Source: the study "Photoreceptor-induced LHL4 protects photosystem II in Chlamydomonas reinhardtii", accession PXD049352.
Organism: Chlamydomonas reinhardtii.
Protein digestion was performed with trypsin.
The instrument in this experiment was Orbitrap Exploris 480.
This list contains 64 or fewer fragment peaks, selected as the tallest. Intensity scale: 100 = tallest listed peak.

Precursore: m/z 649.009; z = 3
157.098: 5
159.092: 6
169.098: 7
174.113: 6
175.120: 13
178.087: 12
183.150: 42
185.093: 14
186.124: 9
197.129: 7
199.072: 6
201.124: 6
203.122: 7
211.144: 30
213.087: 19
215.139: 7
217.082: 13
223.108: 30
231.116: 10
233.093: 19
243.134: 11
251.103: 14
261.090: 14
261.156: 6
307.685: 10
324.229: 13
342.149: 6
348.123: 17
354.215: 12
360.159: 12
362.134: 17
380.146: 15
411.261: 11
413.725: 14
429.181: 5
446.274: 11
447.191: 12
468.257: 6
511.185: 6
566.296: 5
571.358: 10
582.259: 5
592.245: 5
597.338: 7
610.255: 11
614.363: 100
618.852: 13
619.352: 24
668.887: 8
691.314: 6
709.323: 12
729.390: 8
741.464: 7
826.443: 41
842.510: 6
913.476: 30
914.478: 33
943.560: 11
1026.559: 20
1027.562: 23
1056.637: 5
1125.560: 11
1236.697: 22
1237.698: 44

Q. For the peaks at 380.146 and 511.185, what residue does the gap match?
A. The gap equals 131.039 and corresponds to methionine (M), which has a residue mass of 131.040.

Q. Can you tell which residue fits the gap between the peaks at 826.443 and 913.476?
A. The gap is 87.033, which matches serine (S), residue mass 87.032.

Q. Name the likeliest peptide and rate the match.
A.
1. YSEMVVPILSPDPAK[Carbamidomethyl]NK (85%)
2. none of these (15%)

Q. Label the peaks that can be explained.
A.
| m/z | ion |
|---|---|
| 157.098 | int. SP-CO |
| 169.098 | int. PA |
| 183.150 | int. PI-CO |
| 185.093 | int. SP |
| 197.129 | int. VP |
| 199.072 | int. SE-H2O |
| 201.124 | int. LS |
| 203.122 | int. MV-CO |
| 211.144 | int. PI |
| 213.087 | int. PD |
| 217.082 | int. SE |
| 223.108 | a2 |
| 231.116 | int. MV |
| 233.093 | b2-H2O |
| 251.103 | b2 |
| 261.090 | int. EM |
| 261.156 | y2 |
| 307.685 | y5^2+ |
| 324.229 | int. PIL |
| 342.149 | int. EMV-H2O |
| 348.123 | int. SEM |
| 354.215 | int. PAK[Carbamidomethyl] |
| 360.159 | int. EMV |
| 362.134 | b3-H2O |
| 380.146 | b3 |
| 411.261 | int. PILS |
| 413.725 | y7^2+ |
| 446.274 | y3 |
| 447.191 | int. SEMV |
| 468.257 | int. PAK[Carbamidomethyl]N |
| 511.185 | b4 |
| 566.296 | int. PDPAK[Carbamidomethyl] |
| 582.259 | a5 |
| 592.245 | b5-H2O |
| 597.338 | y5-NH3 |
| 610.255 | b5 |
| 614.363 | y5 |
| 618.852 | y11^2+ |
| 691.314 | b6-H2O |
| 709.323 | b6 |
| 729.390 | y6 |
| 826.443 | y7 |
| 913.476 | y8 |
| 914.478 | y8 iso1 |
| 1026.559 | y9 |
| 1027.562 | y9 iso1 |
| 1236.697 | y11 |

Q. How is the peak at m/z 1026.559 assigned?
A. The signal at m/z 1026.559 corresponds to y9, namely the last 9 residues (LSPDPAKNK), charge 1+.